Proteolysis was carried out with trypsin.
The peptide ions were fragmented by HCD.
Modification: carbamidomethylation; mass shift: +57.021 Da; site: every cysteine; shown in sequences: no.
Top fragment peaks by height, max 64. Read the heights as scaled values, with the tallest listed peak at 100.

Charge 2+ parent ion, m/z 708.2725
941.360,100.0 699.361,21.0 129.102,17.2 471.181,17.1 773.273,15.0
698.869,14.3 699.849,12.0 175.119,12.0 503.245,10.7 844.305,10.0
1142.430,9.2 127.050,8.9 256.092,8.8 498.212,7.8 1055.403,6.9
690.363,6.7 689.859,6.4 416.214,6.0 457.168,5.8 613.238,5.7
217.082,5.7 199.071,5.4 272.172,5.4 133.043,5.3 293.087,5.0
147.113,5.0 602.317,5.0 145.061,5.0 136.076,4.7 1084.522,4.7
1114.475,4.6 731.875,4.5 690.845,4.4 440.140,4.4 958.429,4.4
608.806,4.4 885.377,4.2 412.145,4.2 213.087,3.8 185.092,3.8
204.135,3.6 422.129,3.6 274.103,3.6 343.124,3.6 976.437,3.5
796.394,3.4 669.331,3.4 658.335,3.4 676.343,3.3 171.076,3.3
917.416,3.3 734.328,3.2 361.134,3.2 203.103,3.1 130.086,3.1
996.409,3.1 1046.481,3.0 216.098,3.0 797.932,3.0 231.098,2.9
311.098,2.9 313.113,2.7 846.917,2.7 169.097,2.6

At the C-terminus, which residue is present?
Arginine, i.e. R.

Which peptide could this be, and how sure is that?
GSESNPACDYCR
Est. probability: 99%

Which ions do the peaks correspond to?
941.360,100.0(y_7) 699.361,21.0(unassigned) 129.102,17.2(unassigned) 471.181,17.1(y_7^2) 773.273,15.0(y_5)
698.869,14.3(unassigned) 699.849,12.0(unassigned) 175.119,12.0(y_1) 503.245,10.7(unassigned) 844.305,10.0(y_6)
1142.430,9.2(y_9) 127.050,8.9(b_2-18) 256.092,8.8(b_3-18) 498.212,7.8(y_3) 1055.403,6.9(y_8)
690.363,6.7(unassigned) 689.859,6.4(unassigned) 416.214,6.0(unassigned) 457.168,5.8(b_5-18) 613.238,5.7(y_4)
217.082,5.7(internal SE) 199.071,5.4(internal SE-18) 272.172,5.4(unassigned) 133.043,5.3(imm C(cam)) 293.087,5.0(unassigned)
147.113,5.0(unassigned) 602.317,5.0(unassigned) 145.061,5.0(b_2) 136.076,4.7(imm Y) 1084.522,4.7(unassigned)
1114.475,4.6(unassigned) 731.875,4.5(unassigned) 690.845,4.4(unassigned) 440.140,4.4(unassigned) 958.429,4.4(unassigned)
608.806,4.4(unassigned) 885.377,4.2(unassigned) 412.145,4.2(unassigned) 213.087,3.8(unassigned) 185.092,3.8(unassigned)
204.135,3.6(unassigned) 422.129,3.6(unassigned) 274.103,3.6(b_3) 343.124,3.6(b_4-18) 976.437,3.5(unassigned)
796.394,3.4(unassigned) 669.331,3.4(unassigned) 658.335,3.4(unassigned) 676.343,3.3(unassigned) 171.076,3.3(unassigned)
917.416,3.3(unassigned) 734.328,3.2(unassigned) 361.134,3.2(b_4) 203.103,3.1(unassigned) 130.086,3.1(unassigned)
996.409,3.1(unassigned) 1046.481,3.0(unassigned) 216.098,3.0(unassigned) 797.932,3.0(unassigned) 231.098,2.9(unassigned)
311.098,2.9(unassigned) 313.113,2.7(unassigned) 846.917,2.7(unassigned) 169.097,2.6(internal PA)

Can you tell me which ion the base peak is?
Ion y_7 is the peak at m/z 941.360: the last 7 residues (PACDYCR), charge 1+.